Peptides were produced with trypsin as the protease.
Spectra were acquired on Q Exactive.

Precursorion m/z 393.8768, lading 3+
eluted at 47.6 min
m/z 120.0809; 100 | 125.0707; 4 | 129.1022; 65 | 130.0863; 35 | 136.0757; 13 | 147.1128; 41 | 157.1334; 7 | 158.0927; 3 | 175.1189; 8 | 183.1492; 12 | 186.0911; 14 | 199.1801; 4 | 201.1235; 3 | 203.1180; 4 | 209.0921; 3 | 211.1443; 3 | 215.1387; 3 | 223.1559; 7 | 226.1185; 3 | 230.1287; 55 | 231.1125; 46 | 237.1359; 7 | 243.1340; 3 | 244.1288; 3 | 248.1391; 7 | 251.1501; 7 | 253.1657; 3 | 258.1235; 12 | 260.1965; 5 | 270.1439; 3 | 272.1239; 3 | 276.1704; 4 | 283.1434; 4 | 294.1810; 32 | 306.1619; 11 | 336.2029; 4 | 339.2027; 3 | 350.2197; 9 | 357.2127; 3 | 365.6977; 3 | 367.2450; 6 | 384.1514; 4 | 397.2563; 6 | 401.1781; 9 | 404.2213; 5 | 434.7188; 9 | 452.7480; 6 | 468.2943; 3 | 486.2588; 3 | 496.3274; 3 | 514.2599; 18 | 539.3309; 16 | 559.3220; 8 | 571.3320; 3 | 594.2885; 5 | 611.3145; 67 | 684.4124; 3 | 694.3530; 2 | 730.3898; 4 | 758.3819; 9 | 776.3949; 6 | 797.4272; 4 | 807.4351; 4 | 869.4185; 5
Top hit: QFPIREDFK
Match confidence: secure, 99%
Other possibilities: none found
Molecular formula: C55H82N14O15
Theoretical neutral mass: 1178.6084 Da
Mass error: +0.1 ppm
Matched intensity: 57%
Cleavages seen: 5 of 8
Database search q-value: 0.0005
Precursor neutral mass: 1178.609 Da
Order not shown by the fragments: Q1-F2, R5-D7
Fragment matches: 147.1128 (y1), 294.1810 (y2), 694.3530 (y5), 807.4351 (y6), 404.2213 (y6^2+), 452.7480 (y7^2+), 129.1022 (y1-18), 130.0863 (y1-17), 276.1704 (y2-18), 258.1235 (b2-18), 869.4185 (b7-17), 434.7188 (b7-18^2+), 248.1391 (a2), 367.2450 (int(PIR)), 401.1781 (int(RED)), 514.2599 (int(IRED)), 611.3145 (int(PIRED)), 758.3819 (int(PIREDF)), 120.0809 (immonium F)
Probably mixed in: DKLEVVVHLK (3+), giving 244.1288 (b2), 260.1965 (y2), 357.2127 (b3), 397.2563 (y3), 486.2588 (b4), 496.3274 (y4)